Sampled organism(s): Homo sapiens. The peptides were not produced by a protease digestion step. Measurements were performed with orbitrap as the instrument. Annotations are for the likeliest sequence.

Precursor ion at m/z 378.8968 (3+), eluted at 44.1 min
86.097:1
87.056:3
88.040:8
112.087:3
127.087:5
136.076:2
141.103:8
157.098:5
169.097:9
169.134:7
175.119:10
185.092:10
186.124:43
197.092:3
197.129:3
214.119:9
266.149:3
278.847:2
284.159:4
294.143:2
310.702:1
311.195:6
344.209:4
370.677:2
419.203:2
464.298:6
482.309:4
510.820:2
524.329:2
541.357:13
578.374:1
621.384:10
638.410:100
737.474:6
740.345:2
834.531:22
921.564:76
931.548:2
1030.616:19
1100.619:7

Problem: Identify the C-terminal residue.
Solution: R = arginine.

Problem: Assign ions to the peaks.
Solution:
  175.119 y1+
  541.357 y4+
  638.410 y5+
  737.474 y6+
  834.531 y7+
  278.847 y7+++
  921.564 y8+
  510.820 y9++
  214.119 b2+
  524.329 y4-NH3+
  621.384 y5-NH3+
  311.195 y5-NH3++
  197.092 b2-NH3+
  87.056 a1+
  186.124 a2+
  157.098 SP-CO internal
  169.134 PV-CO internal
  185.092 SP internal
  197.129 PV internal
  266.149 VSP-H2O internal
  284.159 VSP internal
  464.298 PPLR internal
  86.097 imm L/I
  112.087 imm R-NH3

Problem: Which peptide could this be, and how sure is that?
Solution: NVSPVPPLRR
Probability correct: 99%